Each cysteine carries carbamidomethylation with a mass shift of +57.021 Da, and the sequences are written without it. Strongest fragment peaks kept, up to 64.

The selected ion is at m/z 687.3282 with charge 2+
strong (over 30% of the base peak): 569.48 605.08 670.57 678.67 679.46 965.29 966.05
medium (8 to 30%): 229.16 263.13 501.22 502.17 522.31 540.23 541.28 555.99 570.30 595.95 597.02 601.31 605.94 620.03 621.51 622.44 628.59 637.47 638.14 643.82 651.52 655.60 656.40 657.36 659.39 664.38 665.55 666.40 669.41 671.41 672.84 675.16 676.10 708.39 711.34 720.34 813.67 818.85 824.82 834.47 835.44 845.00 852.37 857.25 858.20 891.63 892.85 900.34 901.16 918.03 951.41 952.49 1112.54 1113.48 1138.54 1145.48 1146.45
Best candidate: QWPQGPSAVDAAF
Confidence in the match: 0.25
Precursor neutral mass: 1372.642 Da
Ions assigned: b4 (540.23); b8 (852.37); b9 +V (951.41); y5 or b4-18 (522.31); y9 or b8-18 (834.47); precursor-18^2 (678.67)

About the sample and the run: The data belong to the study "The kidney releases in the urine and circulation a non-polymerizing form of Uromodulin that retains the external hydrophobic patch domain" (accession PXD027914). The sample material stems from Homo sapiens. Sample details: method: Orbitrap Fusion Lumos, chymotrypsin digest, CID. The protease here was chymotrypsin. Fragment ions were generated by CID. MS2 resolution: low (0.5 m/z tolerance).